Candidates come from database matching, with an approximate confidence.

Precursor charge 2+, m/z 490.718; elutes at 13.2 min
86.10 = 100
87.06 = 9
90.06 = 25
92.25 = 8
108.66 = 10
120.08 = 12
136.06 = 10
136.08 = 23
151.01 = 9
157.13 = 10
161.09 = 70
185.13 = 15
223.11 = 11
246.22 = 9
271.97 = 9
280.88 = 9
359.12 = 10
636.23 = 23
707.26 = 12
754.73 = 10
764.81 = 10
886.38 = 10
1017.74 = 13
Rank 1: NDENYALAA, probability 99%
Mods: none
Elemental formula: C41H61N11O17
Bonds covered: 5 of 8
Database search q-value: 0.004
Precursor neutral mass: 979.421 Da
Termini: one end was not made by the enzyme
Residues whose order the peaks leave open: N1-E3, N4-Y5
Fragment matches:
90.06,y(1) +A
161.09,y(2) +A
359.12,b(3) +NDE
636.23,b(5) +NY
707.26,b(6) +A
87.06,a(1)
157.13,internal AL-CO
185.13,internal AL
86.10,immonium L/I
136.08,immonium Y

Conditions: Sample details: organism: none (cell-free translation system, Escherichia coli components); material: cell-free translation products (peptides). Cleavage enzyme: trypsin. Measured on Q Exactive (HCD).